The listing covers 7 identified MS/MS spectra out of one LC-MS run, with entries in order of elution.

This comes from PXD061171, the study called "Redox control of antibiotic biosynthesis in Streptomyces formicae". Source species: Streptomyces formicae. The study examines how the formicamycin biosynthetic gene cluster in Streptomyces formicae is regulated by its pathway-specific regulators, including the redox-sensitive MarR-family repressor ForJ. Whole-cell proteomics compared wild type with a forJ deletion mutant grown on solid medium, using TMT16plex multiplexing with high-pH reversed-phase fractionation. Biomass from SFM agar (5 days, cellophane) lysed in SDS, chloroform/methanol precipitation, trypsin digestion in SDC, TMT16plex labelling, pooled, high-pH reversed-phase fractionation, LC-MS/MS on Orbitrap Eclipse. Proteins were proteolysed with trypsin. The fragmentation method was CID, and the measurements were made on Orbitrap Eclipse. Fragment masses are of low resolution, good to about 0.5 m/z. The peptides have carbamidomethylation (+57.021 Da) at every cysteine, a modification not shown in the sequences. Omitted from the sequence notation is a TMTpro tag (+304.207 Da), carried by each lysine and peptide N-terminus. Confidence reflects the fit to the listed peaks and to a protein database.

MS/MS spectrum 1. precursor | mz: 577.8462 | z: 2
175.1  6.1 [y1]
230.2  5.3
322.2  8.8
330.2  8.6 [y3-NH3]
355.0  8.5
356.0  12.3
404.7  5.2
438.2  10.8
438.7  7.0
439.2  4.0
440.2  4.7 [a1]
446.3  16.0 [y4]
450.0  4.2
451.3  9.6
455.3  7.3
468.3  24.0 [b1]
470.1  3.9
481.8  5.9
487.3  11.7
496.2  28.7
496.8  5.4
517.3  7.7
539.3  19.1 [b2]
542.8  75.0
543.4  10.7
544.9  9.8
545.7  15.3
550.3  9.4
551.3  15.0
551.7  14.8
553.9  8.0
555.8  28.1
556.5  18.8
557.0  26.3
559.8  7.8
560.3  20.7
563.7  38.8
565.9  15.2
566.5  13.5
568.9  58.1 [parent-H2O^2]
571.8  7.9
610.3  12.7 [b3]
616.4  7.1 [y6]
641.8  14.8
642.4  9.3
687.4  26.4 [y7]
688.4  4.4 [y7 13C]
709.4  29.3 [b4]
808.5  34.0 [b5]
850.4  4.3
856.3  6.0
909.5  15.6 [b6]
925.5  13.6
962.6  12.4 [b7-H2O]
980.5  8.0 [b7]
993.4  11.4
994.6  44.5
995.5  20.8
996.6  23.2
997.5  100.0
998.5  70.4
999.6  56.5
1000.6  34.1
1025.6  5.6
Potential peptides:
- YAAVVTAR, near certain
Mass error: -0.1 ppm | Observed mass: 1153.678 Da

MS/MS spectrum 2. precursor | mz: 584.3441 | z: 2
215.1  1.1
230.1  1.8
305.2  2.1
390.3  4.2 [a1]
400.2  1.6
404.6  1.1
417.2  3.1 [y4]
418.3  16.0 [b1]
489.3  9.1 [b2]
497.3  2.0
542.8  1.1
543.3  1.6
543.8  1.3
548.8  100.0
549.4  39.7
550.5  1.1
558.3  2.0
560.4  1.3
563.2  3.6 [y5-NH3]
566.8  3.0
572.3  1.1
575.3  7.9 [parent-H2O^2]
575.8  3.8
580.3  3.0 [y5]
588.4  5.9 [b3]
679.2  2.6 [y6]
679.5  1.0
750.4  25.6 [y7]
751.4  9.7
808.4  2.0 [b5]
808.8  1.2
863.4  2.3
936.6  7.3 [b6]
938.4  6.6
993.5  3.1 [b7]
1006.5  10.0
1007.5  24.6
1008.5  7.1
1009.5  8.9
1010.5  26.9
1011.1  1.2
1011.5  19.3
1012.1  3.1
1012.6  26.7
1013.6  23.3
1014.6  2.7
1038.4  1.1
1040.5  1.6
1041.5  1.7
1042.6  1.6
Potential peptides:
- IAVYGQGR, near certain
Mass error: +0.3 ppm | Observed mass: 1166.674 Da

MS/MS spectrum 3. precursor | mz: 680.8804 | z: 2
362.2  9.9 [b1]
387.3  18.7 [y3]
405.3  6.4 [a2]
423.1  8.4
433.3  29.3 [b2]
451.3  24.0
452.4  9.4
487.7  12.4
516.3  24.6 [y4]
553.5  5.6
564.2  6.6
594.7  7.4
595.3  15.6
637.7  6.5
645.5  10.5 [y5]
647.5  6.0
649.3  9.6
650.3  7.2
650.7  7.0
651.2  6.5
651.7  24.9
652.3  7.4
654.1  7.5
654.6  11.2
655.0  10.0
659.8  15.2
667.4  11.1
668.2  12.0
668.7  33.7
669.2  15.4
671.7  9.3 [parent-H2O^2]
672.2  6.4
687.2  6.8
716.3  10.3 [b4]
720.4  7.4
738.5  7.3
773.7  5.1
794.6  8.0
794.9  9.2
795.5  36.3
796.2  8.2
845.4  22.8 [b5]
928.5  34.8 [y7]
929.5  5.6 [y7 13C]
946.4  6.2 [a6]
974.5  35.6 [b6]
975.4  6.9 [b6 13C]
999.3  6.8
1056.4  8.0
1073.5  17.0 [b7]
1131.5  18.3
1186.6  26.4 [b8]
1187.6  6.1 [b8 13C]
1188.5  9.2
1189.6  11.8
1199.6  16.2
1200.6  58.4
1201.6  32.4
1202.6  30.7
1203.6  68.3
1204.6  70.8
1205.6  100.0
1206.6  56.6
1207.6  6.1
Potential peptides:
- GAPWEEVLR, near certain
Mass error: -0.7 ppm | Observed mass: 1359.746 Da

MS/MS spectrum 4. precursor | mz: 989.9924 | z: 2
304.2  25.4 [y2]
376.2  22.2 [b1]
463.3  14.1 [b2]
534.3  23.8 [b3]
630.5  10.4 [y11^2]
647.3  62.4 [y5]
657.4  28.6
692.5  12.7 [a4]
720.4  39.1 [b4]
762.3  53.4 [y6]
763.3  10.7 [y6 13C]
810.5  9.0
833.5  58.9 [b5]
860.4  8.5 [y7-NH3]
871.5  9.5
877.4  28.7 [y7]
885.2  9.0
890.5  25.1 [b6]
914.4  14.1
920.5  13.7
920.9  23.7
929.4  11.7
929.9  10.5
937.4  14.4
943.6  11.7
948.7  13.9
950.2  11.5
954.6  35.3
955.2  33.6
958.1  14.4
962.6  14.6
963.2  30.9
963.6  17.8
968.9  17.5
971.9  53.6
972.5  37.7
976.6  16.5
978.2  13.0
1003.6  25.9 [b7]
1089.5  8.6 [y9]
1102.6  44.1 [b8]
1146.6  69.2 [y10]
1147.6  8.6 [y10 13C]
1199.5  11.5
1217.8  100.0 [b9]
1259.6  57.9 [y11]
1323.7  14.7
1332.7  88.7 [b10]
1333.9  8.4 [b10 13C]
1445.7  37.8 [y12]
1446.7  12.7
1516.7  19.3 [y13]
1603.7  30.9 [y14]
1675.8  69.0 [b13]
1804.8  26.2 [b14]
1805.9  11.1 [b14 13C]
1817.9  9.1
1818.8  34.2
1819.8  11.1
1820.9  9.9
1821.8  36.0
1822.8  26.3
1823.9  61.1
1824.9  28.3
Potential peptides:
- ASAWLGLVDDNNDER, near certain
Mass error: -0.7 ppm | Observed mass: 1977.970 Da

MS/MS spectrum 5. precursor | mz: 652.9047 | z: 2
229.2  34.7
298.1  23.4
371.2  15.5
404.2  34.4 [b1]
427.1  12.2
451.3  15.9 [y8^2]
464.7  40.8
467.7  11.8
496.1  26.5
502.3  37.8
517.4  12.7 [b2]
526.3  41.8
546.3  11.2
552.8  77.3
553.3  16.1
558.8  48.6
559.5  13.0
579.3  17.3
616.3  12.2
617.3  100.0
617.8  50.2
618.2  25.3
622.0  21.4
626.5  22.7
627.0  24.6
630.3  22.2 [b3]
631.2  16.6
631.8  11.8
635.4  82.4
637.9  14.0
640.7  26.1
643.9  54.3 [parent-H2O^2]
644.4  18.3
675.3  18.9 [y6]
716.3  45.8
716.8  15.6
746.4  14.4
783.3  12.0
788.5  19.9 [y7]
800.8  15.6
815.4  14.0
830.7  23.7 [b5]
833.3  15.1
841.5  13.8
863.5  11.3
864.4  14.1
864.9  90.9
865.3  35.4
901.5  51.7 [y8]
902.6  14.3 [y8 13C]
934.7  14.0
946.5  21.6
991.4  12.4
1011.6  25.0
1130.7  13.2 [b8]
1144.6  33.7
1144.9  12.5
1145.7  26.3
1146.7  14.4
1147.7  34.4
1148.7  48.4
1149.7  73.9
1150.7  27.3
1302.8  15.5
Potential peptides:
- VLITVWGGR, very likely
Mass error: +0.9 ppm | Observed mass: 1303.795 Da

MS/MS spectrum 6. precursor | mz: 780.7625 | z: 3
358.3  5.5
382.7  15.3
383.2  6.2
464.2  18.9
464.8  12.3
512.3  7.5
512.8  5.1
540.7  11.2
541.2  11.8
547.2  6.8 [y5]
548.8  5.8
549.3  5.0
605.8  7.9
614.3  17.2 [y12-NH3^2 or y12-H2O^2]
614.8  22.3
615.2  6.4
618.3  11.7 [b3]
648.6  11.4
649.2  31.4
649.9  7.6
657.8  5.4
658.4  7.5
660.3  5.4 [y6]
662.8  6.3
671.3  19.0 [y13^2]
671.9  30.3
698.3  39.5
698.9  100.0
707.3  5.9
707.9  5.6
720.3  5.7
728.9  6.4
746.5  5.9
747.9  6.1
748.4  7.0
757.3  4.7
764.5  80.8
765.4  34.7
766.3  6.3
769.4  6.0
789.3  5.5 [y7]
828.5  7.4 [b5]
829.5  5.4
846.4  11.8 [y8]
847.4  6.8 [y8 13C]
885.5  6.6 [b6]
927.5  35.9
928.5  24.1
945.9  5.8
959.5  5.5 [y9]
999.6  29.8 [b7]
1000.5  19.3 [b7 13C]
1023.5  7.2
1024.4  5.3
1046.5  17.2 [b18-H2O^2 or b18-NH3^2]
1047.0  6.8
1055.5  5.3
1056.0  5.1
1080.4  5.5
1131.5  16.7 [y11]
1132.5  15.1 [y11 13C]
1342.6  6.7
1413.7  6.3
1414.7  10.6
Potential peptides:
- VVDPLGNPIDGLGEIDTVGR, near certain
Mass error: -0.0 ppm | Observed mass: 2339.266 Da

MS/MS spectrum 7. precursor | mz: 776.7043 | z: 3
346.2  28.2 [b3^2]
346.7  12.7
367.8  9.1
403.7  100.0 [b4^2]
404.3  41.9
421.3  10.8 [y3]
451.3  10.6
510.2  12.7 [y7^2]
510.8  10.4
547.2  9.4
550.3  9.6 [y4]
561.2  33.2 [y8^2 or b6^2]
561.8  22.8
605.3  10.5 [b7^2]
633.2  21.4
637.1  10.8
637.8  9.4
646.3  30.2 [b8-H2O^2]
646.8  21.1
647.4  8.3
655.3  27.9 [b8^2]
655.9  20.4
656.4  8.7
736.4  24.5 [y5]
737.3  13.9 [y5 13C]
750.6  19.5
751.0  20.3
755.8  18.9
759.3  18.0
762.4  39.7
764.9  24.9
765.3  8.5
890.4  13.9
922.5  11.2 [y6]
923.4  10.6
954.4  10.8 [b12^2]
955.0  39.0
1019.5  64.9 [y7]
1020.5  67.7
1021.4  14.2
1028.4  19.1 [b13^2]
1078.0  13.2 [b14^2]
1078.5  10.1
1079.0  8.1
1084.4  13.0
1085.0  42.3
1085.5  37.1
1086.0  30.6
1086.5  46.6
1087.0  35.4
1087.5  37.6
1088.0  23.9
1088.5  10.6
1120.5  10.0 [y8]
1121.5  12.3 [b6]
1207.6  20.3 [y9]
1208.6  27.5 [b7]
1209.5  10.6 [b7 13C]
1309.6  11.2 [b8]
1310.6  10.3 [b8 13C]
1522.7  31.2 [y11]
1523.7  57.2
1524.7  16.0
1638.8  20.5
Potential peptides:
- RDDDWESTPWWEFVR, near certain
Mass error: -0.9 ppm | Observed mass: 2327.091 Da